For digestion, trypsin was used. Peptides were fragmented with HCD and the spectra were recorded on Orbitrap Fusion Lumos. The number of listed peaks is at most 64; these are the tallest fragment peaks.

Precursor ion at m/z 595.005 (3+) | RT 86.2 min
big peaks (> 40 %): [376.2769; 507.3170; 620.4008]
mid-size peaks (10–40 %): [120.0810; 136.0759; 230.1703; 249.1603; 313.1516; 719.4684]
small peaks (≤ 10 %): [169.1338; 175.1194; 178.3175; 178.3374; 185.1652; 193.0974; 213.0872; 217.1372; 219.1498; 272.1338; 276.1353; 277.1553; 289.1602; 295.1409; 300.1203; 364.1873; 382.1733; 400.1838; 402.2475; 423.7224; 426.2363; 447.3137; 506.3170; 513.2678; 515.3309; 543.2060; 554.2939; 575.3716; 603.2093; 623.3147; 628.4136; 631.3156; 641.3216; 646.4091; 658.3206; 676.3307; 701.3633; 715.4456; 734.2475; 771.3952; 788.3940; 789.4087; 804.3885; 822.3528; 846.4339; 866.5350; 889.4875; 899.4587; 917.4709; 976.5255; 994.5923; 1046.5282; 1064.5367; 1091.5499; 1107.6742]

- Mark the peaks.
  * 376.2769 = y1
* 507.3170 = y2
* 620.4008 = y3
* 719.4684 = y4
* 866.5350 = y5
* 994.5923 = y7
* 1107.6742 = y8
* 277.1553 = b2
* 364.1873 = b3
* 676.3307 = b6
* 789.4087 = b7
* 846.4339 = b8
* 917.4709 = b9
* 1064.5367 = b10
* 658.3206 = b6-H2O
* 771.3952 = b7-H2O
* 899.4587 = b9-H2O
* 1046.5282 = b10-H2O
* 249.1603 = a2
* 276.1353 = int(GAF)
* 295.1409 = int(PSQ-H2O)
* 313.1516 = int(PSQ)
* 400.1838 = int(SPSQ)
* 426.2363 = int(PSQI)
* 554.2939 = int(PSQIGA)
* 120.0810 = immonium F
* 136.0759 = immonium Y
* 230.1703 = whole tag

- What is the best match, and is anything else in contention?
  1) LYSPSQIGAFVLMK[+229.1629], probability 0.99

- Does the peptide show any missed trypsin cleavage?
  None.